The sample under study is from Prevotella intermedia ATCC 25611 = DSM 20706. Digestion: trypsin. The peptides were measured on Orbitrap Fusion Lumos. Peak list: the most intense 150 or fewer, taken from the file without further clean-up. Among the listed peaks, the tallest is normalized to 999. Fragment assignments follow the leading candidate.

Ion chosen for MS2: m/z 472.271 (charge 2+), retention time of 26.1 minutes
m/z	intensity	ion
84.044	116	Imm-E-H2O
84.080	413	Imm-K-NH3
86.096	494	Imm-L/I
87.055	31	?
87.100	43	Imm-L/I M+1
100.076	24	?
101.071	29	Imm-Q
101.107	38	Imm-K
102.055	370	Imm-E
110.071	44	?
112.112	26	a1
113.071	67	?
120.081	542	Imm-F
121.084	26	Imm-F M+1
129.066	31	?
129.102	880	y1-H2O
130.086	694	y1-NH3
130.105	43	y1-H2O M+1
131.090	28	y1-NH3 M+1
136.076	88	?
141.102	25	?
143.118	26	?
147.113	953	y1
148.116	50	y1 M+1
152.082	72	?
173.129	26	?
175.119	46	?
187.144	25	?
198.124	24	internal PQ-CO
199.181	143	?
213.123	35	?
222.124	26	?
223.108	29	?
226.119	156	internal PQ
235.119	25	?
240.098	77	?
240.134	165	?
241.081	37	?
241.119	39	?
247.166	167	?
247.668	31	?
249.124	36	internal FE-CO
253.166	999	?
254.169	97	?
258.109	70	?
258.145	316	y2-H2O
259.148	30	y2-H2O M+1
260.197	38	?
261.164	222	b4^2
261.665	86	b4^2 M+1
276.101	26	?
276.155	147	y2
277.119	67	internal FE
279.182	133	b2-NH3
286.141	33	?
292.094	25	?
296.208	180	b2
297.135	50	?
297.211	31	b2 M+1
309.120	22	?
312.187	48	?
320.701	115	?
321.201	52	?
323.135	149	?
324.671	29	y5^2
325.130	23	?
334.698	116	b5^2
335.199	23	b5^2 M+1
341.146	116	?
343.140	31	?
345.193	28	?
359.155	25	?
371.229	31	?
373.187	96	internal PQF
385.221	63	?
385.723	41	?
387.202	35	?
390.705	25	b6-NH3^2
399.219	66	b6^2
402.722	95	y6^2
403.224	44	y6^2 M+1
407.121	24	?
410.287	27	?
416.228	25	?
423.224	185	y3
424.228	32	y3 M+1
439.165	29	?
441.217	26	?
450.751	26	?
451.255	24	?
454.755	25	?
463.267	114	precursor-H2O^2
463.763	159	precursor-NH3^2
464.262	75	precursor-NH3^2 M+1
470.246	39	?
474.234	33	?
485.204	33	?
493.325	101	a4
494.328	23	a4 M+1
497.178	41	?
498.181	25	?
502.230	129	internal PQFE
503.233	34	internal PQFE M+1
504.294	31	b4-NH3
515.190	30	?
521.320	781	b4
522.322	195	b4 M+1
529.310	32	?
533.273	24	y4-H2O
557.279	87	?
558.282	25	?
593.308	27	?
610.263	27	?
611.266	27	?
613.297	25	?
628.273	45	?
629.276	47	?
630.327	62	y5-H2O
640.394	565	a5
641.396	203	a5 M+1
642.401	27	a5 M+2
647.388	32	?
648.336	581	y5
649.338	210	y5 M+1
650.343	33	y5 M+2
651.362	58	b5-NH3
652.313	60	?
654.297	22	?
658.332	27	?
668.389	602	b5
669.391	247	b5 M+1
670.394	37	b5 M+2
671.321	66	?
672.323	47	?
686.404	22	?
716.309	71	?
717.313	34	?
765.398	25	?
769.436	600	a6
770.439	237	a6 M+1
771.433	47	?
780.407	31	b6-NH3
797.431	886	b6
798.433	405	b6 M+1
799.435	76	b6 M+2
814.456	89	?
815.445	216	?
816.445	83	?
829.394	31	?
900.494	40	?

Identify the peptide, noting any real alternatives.
[+26.0157]-LRPQFEK (fairly confident)

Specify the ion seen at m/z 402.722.
You are looking at y6^2 at m/z 402.722, which corresponds to the last 6 residues (RPQFEK), charge 2+.